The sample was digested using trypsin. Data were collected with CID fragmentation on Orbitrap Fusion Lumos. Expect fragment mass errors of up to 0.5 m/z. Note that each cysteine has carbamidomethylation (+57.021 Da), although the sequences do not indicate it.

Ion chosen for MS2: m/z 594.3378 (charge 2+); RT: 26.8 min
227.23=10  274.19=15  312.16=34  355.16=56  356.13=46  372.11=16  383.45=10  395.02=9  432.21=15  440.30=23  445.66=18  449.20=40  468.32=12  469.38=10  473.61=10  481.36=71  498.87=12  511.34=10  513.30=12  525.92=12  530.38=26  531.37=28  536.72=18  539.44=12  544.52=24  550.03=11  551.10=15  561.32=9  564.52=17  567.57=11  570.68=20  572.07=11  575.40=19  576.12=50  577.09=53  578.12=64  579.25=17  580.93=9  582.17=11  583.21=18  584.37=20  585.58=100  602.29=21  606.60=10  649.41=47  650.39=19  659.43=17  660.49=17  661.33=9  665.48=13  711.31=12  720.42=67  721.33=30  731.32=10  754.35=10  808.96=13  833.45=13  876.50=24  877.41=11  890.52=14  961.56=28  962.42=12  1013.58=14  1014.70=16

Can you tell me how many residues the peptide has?
Length: 11 residues.

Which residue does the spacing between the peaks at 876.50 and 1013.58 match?
The separation is 137.08, consistent with histidine (H) at residue mass 137.06.

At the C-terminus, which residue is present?
R = arginine.

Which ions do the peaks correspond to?
227.23 b2; 312.16 y2; 355.16 b4; 432.21 y3-NH3; 449.20 y3; 468.32 b5; 481.36 y9²⁺; 539.44 b6; 578.12 y4; 579.25 y4+i; 585.58 precursor-H2O²⁺; 649.41 y5; 650.39 y5+i; 720.42 y6; 721.33 y6+i; 833.45 y7; 876.50 b9; 877.41 b9+i; 890.52 y8; 961.56 y9; 962.42 y9+i; 1013.58 b10

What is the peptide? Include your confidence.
{"LLAGLAAEHHR": 0.99}

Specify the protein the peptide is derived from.
Putative ribosomal RNA small subunit methyltransferase B (H641_01498, U1GJ94), residues 293 to 303 (other genes whose proteins hold it: 1).

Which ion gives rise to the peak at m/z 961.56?
m/z 961.56 = y9; the last 9 residues (AGLAAEHHR), charge 1+.